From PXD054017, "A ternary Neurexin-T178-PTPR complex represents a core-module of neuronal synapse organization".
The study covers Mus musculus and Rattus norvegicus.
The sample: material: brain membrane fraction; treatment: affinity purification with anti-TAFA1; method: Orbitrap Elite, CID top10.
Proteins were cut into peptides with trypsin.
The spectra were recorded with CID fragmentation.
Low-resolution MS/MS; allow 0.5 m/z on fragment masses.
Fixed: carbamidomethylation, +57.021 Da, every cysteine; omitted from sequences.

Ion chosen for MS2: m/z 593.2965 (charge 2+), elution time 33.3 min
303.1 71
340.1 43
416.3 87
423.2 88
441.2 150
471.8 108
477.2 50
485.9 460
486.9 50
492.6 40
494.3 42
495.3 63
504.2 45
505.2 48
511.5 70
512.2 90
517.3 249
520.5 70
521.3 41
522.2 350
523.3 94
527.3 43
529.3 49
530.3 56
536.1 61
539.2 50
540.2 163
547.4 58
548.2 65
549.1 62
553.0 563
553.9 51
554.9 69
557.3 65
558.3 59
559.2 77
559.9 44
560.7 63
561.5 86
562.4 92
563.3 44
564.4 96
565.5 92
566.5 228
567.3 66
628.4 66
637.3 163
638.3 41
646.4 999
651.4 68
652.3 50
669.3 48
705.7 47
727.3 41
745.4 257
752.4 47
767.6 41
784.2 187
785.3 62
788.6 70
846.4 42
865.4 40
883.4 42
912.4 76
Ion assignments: 303.1: y2 +QR | 416.3: y3 +L | 517.3: y4 +T | 646.4: y5 +E | 745.4: y6 +V | 846.4: y7 +T | 340.1: b3 +D[Dehydrated]QN | 441.2: b4 +T | 540.2: b5 +V | 669.3: b6 +E | 883.4: b8 +TL | 628.4: y5-H2O | 471.8: y8-H2O++ | 423.2: b4-H2O | 522.2: b5-H2O | 651.4: b6-H2O | 752.4: b7-H2O | 865.4: b8-H2O | 512.2: a5 | 523.3: b5-H2O isotope
Top hit: D[Dehydrated]QNTVETLQR (confidence 55%); else DQNT[Dehydrated]VETLQR (confidence 30%); else another sequence or form (confidence 15%)
The peaks do not settle the modification site.
Neutral mass: 1184.578 Da